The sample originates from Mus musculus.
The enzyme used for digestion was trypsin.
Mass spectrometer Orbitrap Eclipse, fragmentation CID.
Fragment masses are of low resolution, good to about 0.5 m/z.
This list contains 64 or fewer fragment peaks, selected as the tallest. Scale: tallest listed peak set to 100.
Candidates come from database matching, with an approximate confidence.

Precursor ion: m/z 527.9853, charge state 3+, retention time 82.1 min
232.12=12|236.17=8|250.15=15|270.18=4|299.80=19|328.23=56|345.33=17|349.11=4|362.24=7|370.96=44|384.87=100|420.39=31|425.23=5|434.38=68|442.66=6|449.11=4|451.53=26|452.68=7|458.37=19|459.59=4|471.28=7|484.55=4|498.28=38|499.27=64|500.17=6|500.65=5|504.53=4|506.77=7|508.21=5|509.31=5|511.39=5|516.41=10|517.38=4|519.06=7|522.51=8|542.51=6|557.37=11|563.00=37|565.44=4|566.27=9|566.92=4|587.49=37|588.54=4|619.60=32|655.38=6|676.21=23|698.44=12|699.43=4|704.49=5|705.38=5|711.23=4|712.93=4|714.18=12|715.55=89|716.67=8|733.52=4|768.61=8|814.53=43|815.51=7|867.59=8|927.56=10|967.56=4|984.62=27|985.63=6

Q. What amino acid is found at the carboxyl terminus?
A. Residue: arginine (R).

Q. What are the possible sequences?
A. (tmtpro)-GHVGLVQELLGR
Match confidence: very strong

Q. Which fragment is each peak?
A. {"232.12": "y2", "250.15": "b2++", "299.80": "b3++", "328.23": "b4++ or y3-NH3", "345.33": "y3", "362.24": "b1", "384.87": "b5++", "434.38": "b6++", "458.37": "y4", "471.28": "a2", "498.28": "b7++", "499.27": "b2", "500.17": "b2 M+1", "542.51": "y10++", "563.00": "b8++", "587.49": "y5", "588.54": "y5 M+1", "619.60": "b9++", "655.38": "b4", "676.21": "b10++", "698.44": "y6-NH3", "699.43": "y6-NH3 M+1", "704.49": "b11++", "715.55": "y6", "716.67": "y6 M+1", "768.61": "b5", "814.53": "y7", "815.51": "y7 M+1", "867.59": "b6", "927.56": "y8", "984.62": "y9", "985.63": "y9 M+1"}

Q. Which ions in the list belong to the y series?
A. y2, y3, y4, y5, y6, y7, y8, y9 and y10.

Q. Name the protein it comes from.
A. Ankyrin-2 (Ank2, Q8C8R3), residues 75 to 86.

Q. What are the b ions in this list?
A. b1, b2, b3, b4, b5, b6, b7, b8, b9, b10 and b11.